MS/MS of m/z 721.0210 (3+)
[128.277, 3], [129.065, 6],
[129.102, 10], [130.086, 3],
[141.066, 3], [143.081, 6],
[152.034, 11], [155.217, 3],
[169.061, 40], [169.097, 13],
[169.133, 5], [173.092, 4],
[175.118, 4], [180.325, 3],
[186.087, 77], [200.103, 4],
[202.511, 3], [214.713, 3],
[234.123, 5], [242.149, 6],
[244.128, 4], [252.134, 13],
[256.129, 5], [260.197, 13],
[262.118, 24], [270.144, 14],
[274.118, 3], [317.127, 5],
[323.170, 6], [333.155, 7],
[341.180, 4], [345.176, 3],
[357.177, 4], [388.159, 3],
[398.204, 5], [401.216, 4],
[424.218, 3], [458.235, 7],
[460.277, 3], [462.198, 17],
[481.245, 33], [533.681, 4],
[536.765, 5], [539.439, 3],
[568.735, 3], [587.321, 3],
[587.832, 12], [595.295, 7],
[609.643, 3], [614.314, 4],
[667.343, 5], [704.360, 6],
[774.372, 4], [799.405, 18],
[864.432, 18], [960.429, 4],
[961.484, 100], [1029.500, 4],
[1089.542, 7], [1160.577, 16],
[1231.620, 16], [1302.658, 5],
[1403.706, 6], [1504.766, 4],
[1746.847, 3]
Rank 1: GQMPATATTAAAQPPTAHGPER, probability 99%
Molecular formula: C90H145N29O31S
Theoretical neutral mass: 2160.0382 Da
Mass error: +1.4 ppm
Backbone bonds with an ion: 13 of 21
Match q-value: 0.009
Source protein: BAG family molecular chaperone regulator 3 (Bag3, Q9JLV1)
Species: Mus musculus
Neutral mass: 2160.041 Da
Peptide ends: one end was not made by the enzyme
Order taken from the database: G1-Q2, P4-T8, P15-A17, P20-E21
Fragment annotation: 143.08 = int. AA | 169.06 = b2-NH3 | 169.10 = int. PA | 173.09 = int. AT | 175.12 = y1 | 186.09 = b2 | 200.10 = int. AQ | 244.13 = int. ATA | 252.13 = int. PAT-H2O | 270.14 = int. PAT | 317.13 = b3 | 323.17 = int. QPP | 341.18 = int. PATA | 345.18 = int. ATAT | 401.22 = y3 | 424.22 = int. QPPT | 458.24 = y4 | 481.25 = y9++ | 536.77 = y10-NH3++ | 595.30 = y5 | 864.43 = y8 | 961.48 = y9 | 1089.54 = y10 | 1160.58 = y11 | 1231.62 = y12 | 1302.66 = y13 | 1403.71 = y14

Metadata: Organism: Mus musculus. The sample: strain: Neuro-2a; material: cell lysate pulldown; genotype: GFP-ataxin-1[85Q] expression; treatment: arsenite; dose: 300 uM; time: 1 h arsenite after 24 h transfection; extract: GFP-trap pulldown. Digested with trypsin. Acquisition instrument: Q Exactive.